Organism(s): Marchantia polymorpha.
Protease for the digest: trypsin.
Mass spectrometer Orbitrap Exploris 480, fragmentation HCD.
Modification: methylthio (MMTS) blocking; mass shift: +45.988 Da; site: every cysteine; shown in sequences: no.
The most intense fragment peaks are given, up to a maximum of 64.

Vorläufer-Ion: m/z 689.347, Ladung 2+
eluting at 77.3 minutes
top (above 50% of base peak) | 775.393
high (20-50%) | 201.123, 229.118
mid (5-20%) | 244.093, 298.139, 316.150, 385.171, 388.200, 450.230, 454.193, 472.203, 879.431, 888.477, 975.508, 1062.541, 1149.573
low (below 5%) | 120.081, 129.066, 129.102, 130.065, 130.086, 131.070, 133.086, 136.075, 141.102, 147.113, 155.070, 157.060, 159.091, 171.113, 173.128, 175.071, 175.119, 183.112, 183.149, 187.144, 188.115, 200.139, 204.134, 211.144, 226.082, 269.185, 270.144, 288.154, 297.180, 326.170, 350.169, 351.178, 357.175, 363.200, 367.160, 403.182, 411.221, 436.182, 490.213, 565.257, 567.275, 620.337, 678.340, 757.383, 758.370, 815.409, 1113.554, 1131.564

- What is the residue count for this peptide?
  Number of residues: 13.

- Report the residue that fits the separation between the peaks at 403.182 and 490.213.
  A residue mass of 87.032, that of serine (S), matches the observed gap of 87.031.

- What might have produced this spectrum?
  1. DLSSSLPLDSSTR (99%)

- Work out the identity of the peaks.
  157.06 -> int SS-H2O | 175.07 -> int SS | 175.12 -> y1 | 183.15 -> int LP-CO | 201.12 -> a2 | 211.14 -> int LP | 229.12 -> b2 | 288.15 -> a3 | 298.14 -> b3-H2O | 316.15 -> b3 | 326.17 -> int PLD | 363.20 -> y3 | 385.17 -> b4-H2O | 388.20 -> y7^2+ | 403.18 -> b4 | 450.23 -> y4 | 472.20 -> b5-H2O | 490.21 -> b5 | 565.26 -> y5 | 678.34 -> y6 | 757.38 -> y7-H2O | 758.37 -> y7-NH3 | 775.39 -> y7 | 888.48 -> y8 | 975.51 -> y9 | 1062.54 -> y10 | 1131.56 -> y11-H2O | 1149.57 -> y11

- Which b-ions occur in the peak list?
  b2, b3, b4 and b5.

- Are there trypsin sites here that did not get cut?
  None present.